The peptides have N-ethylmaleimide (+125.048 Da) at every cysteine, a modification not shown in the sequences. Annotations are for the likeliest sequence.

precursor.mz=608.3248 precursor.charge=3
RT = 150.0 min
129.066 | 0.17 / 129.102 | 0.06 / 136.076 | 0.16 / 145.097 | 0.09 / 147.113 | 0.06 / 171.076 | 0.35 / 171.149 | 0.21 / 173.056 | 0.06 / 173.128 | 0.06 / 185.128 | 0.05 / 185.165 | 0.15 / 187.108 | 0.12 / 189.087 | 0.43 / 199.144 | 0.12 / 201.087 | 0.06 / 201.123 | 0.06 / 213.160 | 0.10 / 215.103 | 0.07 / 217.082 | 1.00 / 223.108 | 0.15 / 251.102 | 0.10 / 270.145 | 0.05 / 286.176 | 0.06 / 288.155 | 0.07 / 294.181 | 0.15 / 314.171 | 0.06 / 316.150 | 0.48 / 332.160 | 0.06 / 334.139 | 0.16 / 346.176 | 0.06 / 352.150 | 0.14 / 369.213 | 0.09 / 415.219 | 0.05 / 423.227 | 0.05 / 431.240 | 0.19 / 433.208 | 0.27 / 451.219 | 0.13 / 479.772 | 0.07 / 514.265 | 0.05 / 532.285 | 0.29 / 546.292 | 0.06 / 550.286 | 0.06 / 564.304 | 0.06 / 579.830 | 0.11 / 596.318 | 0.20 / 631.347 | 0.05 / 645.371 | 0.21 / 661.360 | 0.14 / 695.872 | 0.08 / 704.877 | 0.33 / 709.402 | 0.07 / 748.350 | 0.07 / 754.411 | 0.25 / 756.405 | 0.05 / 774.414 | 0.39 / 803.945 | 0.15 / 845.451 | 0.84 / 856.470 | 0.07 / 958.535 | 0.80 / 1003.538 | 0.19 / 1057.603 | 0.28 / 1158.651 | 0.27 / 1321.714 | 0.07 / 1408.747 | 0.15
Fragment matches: 147.113 [y1]; 294.181 [y2]; 431.240 [y3]; 532.285 [y4]; 645.371 [y5]; 774.414 [y6]; 845.451 [y7]; 423.227 [y7^2]; 958.535 [y8]; 479.772 [y8^2]; 1057.603 [y9]; 1158.651 [y10]; 579.830 [y10^2]; 1321.714 [y11]; 661.360 [y11^2]; 1408.747 [y12]; 704.877 [y12^2]; 754.411 [y13^2]; 803.945 [y14^2]; 217.082 [b2]; 316.150 [b3]; 415.219 [b4]; 129.102 [y1-18]; 756.405 [y6-18]; 695.872 [y12-18^2]; 748.350 [b7-18]; 189.087 [a2]; 288.155 [a3]; 171.149 [internal-VV-28]; 173.128 [internal-TV-28]; 185.128 [internal-LA]; 185.165 [internal-VL-28]; 187.108 [internal-VS]; 199.144 [internal-VV]; 201.087 [internal-AE]; 201.123 [internal-TV]; 213.160 [internal-VL]; 215.103 [internal-DV]; 223.108 [internal-SY-28]; 251.102 [internal-SY]; 286.176 [internal-VVS]; 314.171 [internal-DVV]; 334.139 [internal-SYT-18]; 352.150 [internal-SYT]; 451.219 [internal-VSYT]; 136.076 [immonium Y]
Possible identities:
1. TDVVSYTVLAELTHFK 99%
Monoisotopic mass: 1821.9513 Da
Intensity explained: 82%
Bond coverage: 14 of 15
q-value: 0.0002
Source protein: Sorting nexin (SH3PX1, Q9NCC3)
Neutral mass: 1821.953 Da
Order not shown by the fragments: T1-D2

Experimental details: Sample species: Drosophila melanogaster. The sample: strain: S2R+; material: cells; silac mix: Hakai knockdown (heavy) vs lacZ control knockdown (light), forward. Cleavage enzyme: trypsin. Acquisition: HCD on Q Exactive Plus.